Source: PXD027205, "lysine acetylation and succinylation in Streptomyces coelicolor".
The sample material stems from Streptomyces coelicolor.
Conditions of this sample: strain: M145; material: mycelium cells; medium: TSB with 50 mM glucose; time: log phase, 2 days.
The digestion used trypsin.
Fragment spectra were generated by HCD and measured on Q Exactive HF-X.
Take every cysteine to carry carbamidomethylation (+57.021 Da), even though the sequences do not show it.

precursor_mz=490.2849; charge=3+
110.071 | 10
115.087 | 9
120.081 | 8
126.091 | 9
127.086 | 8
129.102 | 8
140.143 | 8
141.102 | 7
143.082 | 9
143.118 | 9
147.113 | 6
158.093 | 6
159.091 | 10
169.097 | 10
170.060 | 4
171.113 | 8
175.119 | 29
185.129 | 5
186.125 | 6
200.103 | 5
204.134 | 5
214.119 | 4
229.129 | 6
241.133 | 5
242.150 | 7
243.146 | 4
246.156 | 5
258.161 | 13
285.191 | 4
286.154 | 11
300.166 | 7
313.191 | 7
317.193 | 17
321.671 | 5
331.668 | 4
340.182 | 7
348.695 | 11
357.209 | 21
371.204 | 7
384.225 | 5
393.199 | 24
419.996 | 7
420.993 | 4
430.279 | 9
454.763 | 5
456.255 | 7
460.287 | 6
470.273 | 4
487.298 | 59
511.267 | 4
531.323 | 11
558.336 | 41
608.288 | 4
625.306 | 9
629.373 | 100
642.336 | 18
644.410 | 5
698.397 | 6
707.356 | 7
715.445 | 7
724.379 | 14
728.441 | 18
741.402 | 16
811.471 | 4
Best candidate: WVAK[+43.0058]NVVAAGLAAR (0.85)
Calculated mass: 1467.8310 Da | Intensity explained: 68% | Bond coverage: 10 of 13 | Taxon: Streptomyces coelicolor | Precursor neutral mass: 1467.833 Da
Matched peaks: y1 +R at 175.119; y2 +A at 246.156; y3 +A at 317.193; y4 +L at 430.279; y5 +G at 487.298; y6 +A at 558.336; y7 +A at 629.373; y8 +V at 728.441; b2 +WV at 286.154; b5 +AK[+43.0058]N at 642.336; b5^2 at 321.671; b6 +V at 741.402; b6^2 at 371.204; b8^2 +VA at 456.255; y1-17 at 158.093; y2-17 at 229.129; y3-17 at 300.166; y5-17 at 470.273; b4-17 at 511.267; b5-17 at 625.306; b6-17 at 724.379; a2 at 258.161; internal AA-28 at 115.087; internal AA at 143.082; internal VA-28 at 143.118; internal VA at 171.113; internal LA at 185.129; internal NV-28 at 186.125; internal AAG at 200.103; internal NV at 214.119; internal VAA at 242.150; internal AK[+43.0058] at 243.146; internal NVVA at 384.225; imm W at 159.091